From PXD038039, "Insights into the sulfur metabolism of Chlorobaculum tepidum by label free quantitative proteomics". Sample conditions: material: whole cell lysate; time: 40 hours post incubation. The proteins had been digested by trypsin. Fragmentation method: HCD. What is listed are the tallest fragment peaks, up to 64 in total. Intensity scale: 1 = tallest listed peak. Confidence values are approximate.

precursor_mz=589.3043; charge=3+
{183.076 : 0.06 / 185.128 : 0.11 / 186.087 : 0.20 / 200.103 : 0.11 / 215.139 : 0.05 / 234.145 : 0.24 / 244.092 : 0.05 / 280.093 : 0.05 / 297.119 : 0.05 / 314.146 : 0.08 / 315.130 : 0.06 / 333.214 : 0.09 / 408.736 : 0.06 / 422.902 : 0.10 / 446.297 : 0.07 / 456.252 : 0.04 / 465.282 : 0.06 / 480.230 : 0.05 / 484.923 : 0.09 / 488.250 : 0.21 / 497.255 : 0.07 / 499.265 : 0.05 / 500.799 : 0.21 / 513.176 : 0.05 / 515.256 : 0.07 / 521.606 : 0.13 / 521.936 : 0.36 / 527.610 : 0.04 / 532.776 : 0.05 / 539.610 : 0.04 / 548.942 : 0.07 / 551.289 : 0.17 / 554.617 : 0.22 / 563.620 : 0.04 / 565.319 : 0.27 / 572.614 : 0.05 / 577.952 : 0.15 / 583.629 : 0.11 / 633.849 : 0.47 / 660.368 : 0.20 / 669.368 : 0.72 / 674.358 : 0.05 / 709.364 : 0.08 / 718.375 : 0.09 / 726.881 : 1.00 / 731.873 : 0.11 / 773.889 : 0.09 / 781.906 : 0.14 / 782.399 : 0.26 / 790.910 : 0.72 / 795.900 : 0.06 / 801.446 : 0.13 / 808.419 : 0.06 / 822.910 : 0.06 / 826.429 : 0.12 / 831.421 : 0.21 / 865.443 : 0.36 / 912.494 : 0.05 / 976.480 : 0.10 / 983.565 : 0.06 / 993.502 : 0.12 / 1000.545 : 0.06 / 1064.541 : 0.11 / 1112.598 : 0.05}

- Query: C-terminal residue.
  It is arginine (R).

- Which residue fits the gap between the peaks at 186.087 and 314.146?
  The interval measures 128.059 and matches glutamine (Q), residue mass 128.059.

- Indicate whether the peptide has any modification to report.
  No, none to report.

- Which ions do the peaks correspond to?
  y6 at 660.37, y7++ at 408.74, y8++ at 465.28, y9++ at 500.80, y10++ at 565.32, y11++ at 633.85, y12++ at 669.37, y13++ at 726.88, y13+++ at 484.92, y14++ at 790.91, y14+++ at 527.61, y15++ at 826.43, y15+++ at 551.29, b2 at 186.09, b3 at 314.15, y9-NH3 at 983.57, y10-NH3 at 1112.60, y13-NH3++ at 718.38, y14-H2O++ at 781.91, y14-NH3++ at 782.40, b3-NH3 at 297.12, p-NH3+++ at 583.63, internal AQ at 200.10, internal QD at 244.09, internal AQD at 315.13

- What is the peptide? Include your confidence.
  NAQDAHEAIRPTSVTR, 99%
Another precursor seems to contribute: IAQGM(ox)NTLVSK, charge 2, m/z 589.32; its peaks: b2 at 185.13, y2 at 234.15, y3 at 333.21, y4 at 446.30, y7 at 808.42, y8 at 865.44, y9 at 993.50, y10 at 1064.54